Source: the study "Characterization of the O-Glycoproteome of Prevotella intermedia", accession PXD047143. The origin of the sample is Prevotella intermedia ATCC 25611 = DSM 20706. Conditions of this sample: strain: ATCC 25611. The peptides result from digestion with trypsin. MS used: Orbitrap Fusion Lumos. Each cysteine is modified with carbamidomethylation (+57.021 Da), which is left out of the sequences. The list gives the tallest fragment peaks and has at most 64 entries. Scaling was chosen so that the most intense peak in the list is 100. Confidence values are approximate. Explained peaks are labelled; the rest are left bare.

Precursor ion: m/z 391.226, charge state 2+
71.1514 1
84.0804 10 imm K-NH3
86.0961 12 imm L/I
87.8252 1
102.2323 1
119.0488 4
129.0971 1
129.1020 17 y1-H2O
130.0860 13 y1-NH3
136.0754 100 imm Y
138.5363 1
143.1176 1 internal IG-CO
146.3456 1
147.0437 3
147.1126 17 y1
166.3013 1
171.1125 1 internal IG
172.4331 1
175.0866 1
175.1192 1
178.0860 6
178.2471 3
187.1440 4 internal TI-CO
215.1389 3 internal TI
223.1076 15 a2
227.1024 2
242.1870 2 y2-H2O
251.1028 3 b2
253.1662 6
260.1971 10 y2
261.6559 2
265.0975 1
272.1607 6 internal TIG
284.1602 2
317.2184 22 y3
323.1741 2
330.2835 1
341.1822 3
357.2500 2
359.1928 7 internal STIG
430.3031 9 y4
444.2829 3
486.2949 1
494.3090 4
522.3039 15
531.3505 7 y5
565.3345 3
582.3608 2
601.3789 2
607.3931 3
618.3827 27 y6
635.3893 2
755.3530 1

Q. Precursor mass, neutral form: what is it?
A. The value is 780.437 Da, the product of (m/z − 1.00728) and 2.

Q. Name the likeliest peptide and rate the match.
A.
1) YSTIGLK (high, 99%)